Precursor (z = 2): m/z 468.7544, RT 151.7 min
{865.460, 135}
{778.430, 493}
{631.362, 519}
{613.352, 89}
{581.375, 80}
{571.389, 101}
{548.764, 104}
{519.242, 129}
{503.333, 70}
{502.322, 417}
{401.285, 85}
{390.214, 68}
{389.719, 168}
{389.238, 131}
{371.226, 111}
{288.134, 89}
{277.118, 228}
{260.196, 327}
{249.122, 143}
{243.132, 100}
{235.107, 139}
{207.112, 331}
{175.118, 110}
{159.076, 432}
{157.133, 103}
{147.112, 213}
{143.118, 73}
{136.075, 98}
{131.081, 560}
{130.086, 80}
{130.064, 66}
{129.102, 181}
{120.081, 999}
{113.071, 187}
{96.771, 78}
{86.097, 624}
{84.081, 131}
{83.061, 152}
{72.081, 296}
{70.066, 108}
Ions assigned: immonium F 120.081; immonium L/I 86.097; a2 131.081; y5 631.362; y6 778.430; b2 159.076; y4 502.322; int. SF-CO 207.112; y2 260.196; int. FE 277.118; y1 147.112; y1-H2O 129.102; y6^2 389.719; int. FE-CO 249.122; int. SF 235.107; y7 865.460; immonium K-NH3 84.081; y3 389.238; int. FEIE 519.242; y3-H2O 371.226; int. EI 243.132; y5-H2O 613.352; b3-H2O 288.134; y1-NH3 130.086
Rank 1: ASFEIELK
Reliability: very strong
Molecular formula: C43H69N9O14
Error: -2.3 ppm
Share of listed intensity explained: 79%
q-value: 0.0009
Precursor neutral mass: 935.494 Da

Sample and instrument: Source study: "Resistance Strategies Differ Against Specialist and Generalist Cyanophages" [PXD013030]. Experimental condition: organism: Synechococcus; treatment: cyanophage infection. Protease: trypsin. Instrument = Q Exactive; fragmentation = HCD.